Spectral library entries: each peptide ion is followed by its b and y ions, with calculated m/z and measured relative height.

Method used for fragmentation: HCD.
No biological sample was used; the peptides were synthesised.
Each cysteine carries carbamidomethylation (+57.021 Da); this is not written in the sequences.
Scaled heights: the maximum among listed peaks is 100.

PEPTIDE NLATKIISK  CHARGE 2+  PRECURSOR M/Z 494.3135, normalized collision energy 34
    147.1128 (52) y1+
    228.1343 (46) b2+
    234.1448 (41) y2+
    299.1714 (16) b3+
    345.2314 (6) y6++
    347.2289 (26) y3+
    380.7500 (12) y7++
    400.2191 (5) b4+
    437.2920 (14) y8++
    460.3130 (21) y4+
    588.4079 (15) y5+
    641.3981 (9) b6+
    689.4556 (41) y6+
    754.4822 (5) b7+
    760.4927 (100) y7+
    873.5768 (5) y8+

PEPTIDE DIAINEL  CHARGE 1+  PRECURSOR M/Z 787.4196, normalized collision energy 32
    229.1183 (58) b2+
    261.1445 (3) y2+
    300.1554 (100) b3+
    375.1874 (10) y3+
    413.2395 (10) b4+
    488.2715 (2) y4+
    527.2824 (2) b5+
    559.3086 (1) y5+
    656.3250 (6) b6+

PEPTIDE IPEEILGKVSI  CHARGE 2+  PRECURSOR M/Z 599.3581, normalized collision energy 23
    132.1019 (3) y1+
    211.1441 (6) b2+
    219.1339 (18) y2+
    318.2024 (4) y3+
    340.1867 (4) b3+
    440.7606 (1) b8++
    446.2973 (2) y4+
    469.2293 (10) b4+
    490.2948 (11) b9++
    494.2897 (1) y9++
    503.3188 (18) y5+
    533.8108 (15) b10++
    542.8160 (100) y10++
    582.3134 (15) b5+
    616.4028 (16) y6+
    695.3974 (10) b6+
    729.4869 (7) y7+
    752.4189 (2) b7+
    858.5295 (6) y8+
    880.5139 (9) b8+
    979.5823 (15) b9+
    987.5721 (12) y9+
    1066.6143 (4) b10+
    1084.6249 (8) y10+

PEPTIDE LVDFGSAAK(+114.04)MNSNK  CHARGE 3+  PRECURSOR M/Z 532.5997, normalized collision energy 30
    131.0815 (4) y2++
    147.1128 (24) y1+
    213.1598 (87) b2+
    261.1557 (18) y2+
    328.1867 (30) b3+
    348.1878 (37) y3+
    418.2082 (10) y6++
    453.7267 (18) y7++
    462.2307 (59) y4+
    489.2453 (21) y8++
    532.2766 (31) b5+
    532.7613 (39) y9++
    561.2720 (68) y10++
    593.2712 (100) y5+
    634.8062 (58) y11++
    690.3457 (5) b7+
    692.3197 (91) y12++
    741.8539 (26) y13++
    835.4091 (70) y6+
    906.4462 (93) y7+
    977.4833 (57) y8+
    1064.5153 (31) y9+
    1121.5367 (58) y10+

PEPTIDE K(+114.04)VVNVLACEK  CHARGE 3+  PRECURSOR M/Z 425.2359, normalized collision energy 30
    147.1128 (11) y1+
    221.1446 (1) b3++
    254.1152 (2) y4++
    276.1554 (13) y2+
    278.1661 (1) b4++
    310.6573 (2) y5++
    342.2136 (17) b2+
    436.1860 (27) y3+
    441.2820 (14) b3+
    507.2232 (100) y4+
    555.3250 (35) b4+
    620.3073 (45) y5+
    654.3933 (40) b5+
    719.3756 (7) y6+
    833.4186 (7) y7+